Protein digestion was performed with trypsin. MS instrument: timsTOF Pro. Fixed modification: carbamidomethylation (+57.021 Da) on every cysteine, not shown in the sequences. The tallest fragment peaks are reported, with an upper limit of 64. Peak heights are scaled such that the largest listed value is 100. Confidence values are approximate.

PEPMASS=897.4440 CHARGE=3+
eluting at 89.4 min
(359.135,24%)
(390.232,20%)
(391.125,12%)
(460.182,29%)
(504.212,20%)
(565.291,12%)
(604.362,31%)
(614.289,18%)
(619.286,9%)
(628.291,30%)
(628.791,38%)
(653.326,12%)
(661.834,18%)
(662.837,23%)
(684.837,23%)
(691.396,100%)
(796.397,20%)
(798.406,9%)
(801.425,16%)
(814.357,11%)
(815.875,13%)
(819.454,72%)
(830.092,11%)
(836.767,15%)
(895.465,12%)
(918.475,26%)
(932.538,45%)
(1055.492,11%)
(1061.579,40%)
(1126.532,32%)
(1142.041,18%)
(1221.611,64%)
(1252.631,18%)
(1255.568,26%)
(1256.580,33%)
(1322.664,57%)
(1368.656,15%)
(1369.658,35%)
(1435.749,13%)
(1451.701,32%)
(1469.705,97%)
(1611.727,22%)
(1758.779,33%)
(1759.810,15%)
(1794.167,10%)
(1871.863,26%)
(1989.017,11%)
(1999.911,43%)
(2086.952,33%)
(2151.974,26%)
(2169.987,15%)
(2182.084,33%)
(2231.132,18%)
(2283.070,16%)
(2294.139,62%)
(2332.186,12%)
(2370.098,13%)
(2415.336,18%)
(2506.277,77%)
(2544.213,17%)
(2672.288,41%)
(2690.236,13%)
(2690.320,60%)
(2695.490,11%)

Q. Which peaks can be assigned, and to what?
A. 691.40 = y7; 1469.71 = b13; 819.45 = y8; 1221.61 = y11; 2690.32 = prec; 1322.66 = y12; 932.54 = y9; 1999.91 = b17; 1061.58 = y10; 628.79 = b11(2+) isotope; 1758.78 = b15; 2086.95 = b18; 1256.58 = b11 isotope; 1126.53 = b10; 1451.70 = b13-H2O; 604.36 = y6; 628.29 = b11(2+); 460.18 = b4; 1255.57 = b11; 1871.86 = b16; 359.14 = b3; 684.84 = b12(2+); 1611.73 = b14-H2O; 390.23 = y4; 504.21 = EITC internal; 2231.13 = y20; 661.83 = y12(2+); 1142.04 = b20-H2O(2+); 2544.21 = b23; 2283.07 = b20-H2O; 2169.99 = b19-H2O; 1368.66 = b12; 1435.75 = y13; 2370.10 = b21-H2O; 653.33 = y12-NH3(2+); 391.13 = TCE internal; 2332.19 = y21; 895.47 = b8; 1055.49 = b9; 619.29 = b11-H2O(2+)

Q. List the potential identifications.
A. DGWTPKPLCAEITCELQSTISGVK
Match probability: 0.99

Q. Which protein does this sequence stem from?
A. Complement factor H like 4 isoform X1 (cfhl4, A0A9R0ANA8, Cyprinus carpio), residues 445 to 468; the same sequence is also encoded elsewhere (other genes: 1).

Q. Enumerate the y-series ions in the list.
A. y4, y6, y7, y8, y9, y10, y11, y12, y13, y20 and y21.

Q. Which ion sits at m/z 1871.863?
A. At m/z 1871.863: b16, corresponding to the first 16 residues (DGWTPKPLCAEITCEL), charge 1+.